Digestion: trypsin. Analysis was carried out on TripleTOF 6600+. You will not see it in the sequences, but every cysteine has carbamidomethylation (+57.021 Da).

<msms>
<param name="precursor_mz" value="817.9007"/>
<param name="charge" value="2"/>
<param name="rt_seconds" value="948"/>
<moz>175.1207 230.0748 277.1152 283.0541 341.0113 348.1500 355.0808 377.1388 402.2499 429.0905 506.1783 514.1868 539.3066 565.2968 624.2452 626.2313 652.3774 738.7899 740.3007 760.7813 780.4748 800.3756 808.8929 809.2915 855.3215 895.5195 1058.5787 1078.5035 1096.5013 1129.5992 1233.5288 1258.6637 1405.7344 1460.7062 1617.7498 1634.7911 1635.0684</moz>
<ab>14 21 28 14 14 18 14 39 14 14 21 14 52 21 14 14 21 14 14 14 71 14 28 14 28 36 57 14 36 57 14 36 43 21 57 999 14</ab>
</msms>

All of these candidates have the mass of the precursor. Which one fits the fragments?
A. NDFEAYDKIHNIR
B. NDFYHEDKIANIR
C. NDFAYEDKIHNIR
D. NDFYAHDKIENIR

NDFEAYDKIHNIR, labeled A. b and y ion matches: 18 for A, 8 for B, 15 for C and 8 for D.

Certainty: very high, 99%
Identified fragments: 175.1207 [y1] | 230.0748 [b2] | 377.1388 [b3] | 402.2499 [y3] | 506.1783 [b4] | 539.3066 [y4] | 652.3774 [y5] | 740.3007 [b6] | 780.4748 [y6] | 808.8929 [p-H2O(2+)] | 855.3215 [b7] | 895.5195 [y7] | 1058.5787 [y8] | 1078.5035 [b9-H2O] | 1096.5013 [b9] | 1129.5992 [y9] | 1233.5288 [b10] | 1258.6637 [y10] | 1405.7344 [y11] | 1460.7062 [b12] | 1634.7911 [p]